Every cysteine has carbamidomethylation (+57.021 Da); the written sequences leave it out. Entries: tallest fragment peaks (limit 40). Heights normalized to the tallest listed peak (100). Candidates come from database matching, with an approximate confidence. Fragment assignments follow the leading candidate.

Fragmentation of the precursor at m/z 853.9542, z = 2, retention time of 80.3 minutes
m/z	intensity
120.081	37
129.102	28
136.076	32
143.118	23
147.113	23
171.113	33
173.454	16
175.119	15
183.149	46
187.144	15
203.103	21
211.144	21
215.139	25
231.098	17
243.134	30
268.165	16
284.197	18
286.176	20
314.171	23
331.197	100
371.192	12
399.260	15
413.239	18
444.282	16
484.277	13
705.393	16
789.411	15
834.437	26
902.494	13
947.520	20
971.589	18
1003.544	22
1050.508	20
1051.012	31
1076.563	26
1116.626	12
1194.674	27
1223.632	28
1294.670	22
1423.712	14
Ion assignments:
mz,ion
120.081,Imm-F
129.102,y1-18
143.118,a2
147.113,y1
171.113,b2
183.149,internal IP-28
211.144,internal IP
215.139,internal IE-28
243.134,internal IE
284.197,b3
314.171,y3-17
331.197,y3
413.239,b4
444.282,y4
484.277,b5
705.393,y6
834.437,y7
947.520,y8
1076.563,y9
1223.632,y10
1294.670,y11
1423.712,y12
Proposed sequence: AVIEAFEIEFNIPSK (confidence 99%)
Modifications: none | Elemental formula: C80H123N17O24 | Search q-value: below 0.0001 | Protein's organism: Sulfurospirillum multivorans | Observed mass: 1705.894 Da

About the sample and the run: The study's record names Sulfurospirillum multivorans and Sulfurospirillum cavolei NBRC 109482. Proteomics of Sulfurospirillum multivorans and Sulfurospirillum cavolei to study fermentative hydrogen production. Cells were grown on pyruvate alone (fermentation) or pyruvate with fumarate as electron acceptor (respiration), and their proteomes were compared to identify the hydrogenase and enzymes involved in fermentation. The sample: material: cells; extract: crude extract, short SDS gel cleanup. Proteins were proteolysed with trypsin. MS/MS on Orbitrap Fusion, fragmentation by HCD.